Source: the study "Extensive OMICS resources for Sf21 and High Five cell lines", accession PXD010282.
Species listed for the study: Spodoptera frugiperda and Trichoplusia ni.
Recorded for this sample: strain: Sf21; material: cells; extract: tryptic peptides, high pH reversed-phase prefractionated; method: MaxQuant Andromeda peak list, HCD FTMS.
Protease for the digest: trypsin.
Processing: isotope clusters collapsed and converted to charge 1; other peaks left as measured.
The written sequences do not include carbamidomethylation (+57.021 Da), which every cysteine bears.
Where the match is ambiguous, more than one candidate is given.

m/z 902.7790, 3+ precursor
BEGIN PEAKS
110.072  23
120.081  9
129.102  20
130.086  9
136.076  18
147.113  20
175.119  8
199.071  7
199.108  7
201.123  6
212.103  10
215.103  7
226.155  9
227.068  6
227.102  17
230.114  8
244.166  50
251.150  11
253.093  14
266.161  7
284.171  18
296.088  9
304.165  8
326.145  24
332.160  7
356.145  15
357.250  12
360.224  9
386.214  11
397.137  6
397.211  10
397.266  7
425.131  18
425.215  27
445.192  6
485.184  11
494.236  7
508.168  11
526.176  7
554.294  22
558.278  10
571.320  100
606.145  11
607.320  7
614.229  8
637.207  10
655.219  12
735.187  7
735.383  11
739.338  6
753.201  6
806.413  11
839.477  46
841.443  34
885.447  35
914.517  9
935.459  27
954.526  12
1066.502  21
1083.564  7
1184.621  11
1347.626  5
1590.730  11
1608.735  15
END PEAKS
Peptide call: LHNELQAEMPEEEEIETDVIIPK - secure
Mods: none
Elemental formula: C117H188N28O43S
Theoretical neutral mass: 2705.3106 Da
Precursor error: +1.7 ppm
Explained intensity: 30%
Order not shown by the fragments: L1-H2, N3-E4, P10-I15, E16-I20
What each peak is: 110.07 is imm(H), 129.10 is y1-H2O, 130.09 is y1-NH3, 147.11 is y1, 226.16 is y2-H2O, 244.17 is y2, 251.15 is b2, 304.17 is b5++, 356.15 is int PEE, 357.25 is y3, 445.19 is int ETDV, 494.24 is b4, 607.32 is b5, 614.23 is int PEEEE, 735.38 is b6, 806.41 is b7, 914.52 is y8, 935.46 is b8, 1066.50 is b9